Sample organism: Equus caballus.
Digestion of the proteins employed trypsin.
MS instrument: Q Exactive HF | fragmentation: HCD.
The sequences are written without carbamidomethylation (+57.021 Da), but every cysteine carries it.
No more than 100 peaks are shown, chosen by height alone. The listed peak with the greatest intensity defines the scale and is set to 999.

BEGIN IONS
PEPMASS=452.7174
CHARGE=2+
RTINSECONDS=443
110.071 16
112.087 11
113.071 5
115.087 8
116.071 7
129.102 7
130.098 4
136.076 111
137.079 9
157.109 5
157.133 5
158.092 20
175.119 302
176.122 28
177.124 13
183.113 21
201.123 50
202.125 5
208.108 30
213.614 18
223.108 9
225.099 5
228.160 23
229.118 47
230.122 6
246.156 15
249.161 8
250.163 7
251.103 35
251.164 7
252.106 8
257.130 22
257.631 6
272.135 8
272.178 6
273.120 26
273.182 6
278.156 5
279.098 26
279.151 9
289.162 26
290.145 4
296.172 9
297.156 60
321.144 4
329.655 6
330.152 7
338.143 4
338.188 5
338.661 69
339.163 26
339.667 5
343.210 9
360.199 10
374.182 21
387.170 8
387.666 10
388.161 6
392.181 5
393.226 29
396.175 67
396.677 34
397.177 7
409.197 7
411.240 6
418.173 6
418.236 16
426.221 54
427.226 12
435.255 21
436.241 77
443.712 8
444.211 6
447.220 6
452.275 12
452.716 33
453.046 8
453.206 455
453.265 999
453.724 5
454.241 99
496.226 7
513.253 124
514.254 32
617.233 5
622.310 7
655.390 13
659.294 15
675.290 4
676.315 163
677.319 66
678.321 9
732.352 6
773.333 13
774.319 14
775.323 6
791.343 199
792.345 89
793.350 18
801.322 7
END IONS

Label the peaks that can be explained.
- 175.119: y1 +R
- 289.162: y2 +N
- 426.221: y3 +H
- 513.253: y4 +S
- 257.130: y4^2+
- 676.315: y5 +Y
- 338.661: y5^2+
- 791.343: y6 +D
- 396.175: y6^2+
- 229.118: b2 +ID
- 392.181: b3 +Y
- 157.109: y1-H2O
- 158.092: y1-NH3
- 272.135: y2-NH3
- 409.197: y3-NH3
- 496.226: y4-NH3
- 659.294: y5-NH3
- 329.655: y5-H2O^2+
- 330.152: y5-NH3^2+
- 773.333: y6-H2O
- 774.319: y6-NH3
- 387.170: y6-H2O^2+
- 387.666: y6-NH3^2+
- 201.123: a2
- 443.712: p-H2O^2+
- 452.716: p^2+
- 223.108: int. YS-CO
- 225.099: int. SH
- 251.103: int. YS
- 279.098: int. DY
- 388.161: int. YSH
- 110.071: imm H
- 112.087: imm R-NH3
- 136.076: imm Y
- 137.079: imm Y iso1
- 176.122: y1 iso1
- 202.125: a2 iso1
- 230.122: b2 iso1
- 252.106: int. YS iso1
- 257.631: y4^2+ iso1
- 339.163: y5^2+ iso1
- 339.667: y5^2+ iso2
- 396.677: y6^2+ iso1
- 397.177: y6^2+ iso2
- 427.226: y3 iso1
- 444.211: p-H2O^2+ iso1
- 514.254: y4 iso1
- 677.319: y5 iso1
- 678.321: y5 iso2
- 775.323: y6-NH3 iso1
- 792.345: y6 iso1
- 793.350: y6 iso2

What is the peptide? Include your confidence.
IDYSHNR
Probability correct: 99%

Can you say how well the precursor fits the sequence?
That is an error of +0.4 ppm, since the calculated m/z is 452.7172.

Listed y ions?
y1, y2, y3, y4, y5 and y6.

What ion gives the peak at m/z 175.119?
m/z 175.119 is assigned as y1, that is, the last residue (R), charge 1+.